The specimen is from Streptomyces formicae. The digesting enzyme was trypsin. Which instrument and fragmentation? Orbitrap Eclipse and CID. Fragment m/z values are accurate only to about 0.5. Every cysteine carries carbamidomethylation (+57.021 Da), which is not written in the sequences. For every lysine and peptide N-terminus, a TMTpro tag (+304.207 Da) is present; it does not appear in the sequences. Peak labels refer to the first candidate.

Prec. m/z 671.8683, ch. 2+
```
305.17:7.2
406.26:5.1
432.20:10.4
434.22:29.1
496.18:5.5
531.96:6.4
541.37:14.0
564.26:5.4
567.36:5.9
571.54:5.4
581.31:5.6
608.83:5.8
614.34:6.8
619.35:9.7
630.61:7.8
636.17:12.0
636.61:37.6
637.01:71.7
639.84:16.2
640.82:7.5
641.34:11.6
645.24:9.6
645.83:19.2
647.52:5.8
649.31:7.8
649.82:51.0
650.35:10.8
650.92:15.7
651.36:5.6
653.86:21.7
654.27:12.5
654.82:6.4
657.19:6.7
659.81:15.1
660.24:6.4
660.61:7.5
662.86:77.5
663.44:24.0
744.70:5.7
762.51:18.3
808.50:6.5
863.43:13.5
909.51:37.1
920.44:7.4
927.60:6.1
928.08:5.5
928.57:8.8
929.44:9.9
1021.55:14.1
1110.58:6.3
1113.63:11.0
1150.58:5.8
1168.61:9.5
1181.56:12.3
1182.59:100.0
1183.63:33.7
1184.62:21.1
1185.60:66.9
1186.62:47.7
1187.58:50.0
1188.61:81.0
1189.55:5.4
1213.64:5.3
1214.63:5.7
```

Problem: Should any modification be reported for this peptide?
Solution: No modification to report.

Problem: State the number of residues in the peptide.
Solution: Its length is 9 residues.

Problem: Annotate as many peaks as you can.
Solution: 305.17 y2-NH3; 434.22 b1; 564.26 y5-NH3; 581.31 y5; 649.31 b3; 662.86 precursor-H2O++; 762.51 b4; 808.50 y7; 863.43 b5; 909.51 y8; 920.44 b6; 1021.55 b7; 1150.58 b8-H2O; 1168.61 b8

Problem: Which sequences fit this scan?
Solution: ETNLTGTFR
Assignment confidence: near certain

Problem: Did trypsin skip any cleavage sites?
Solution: It has none.

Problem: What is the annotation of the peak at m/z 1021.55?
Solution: The m/z 1021.55 peak is b7, meaning the first 7 residues (ETNLTGT), charge 1+.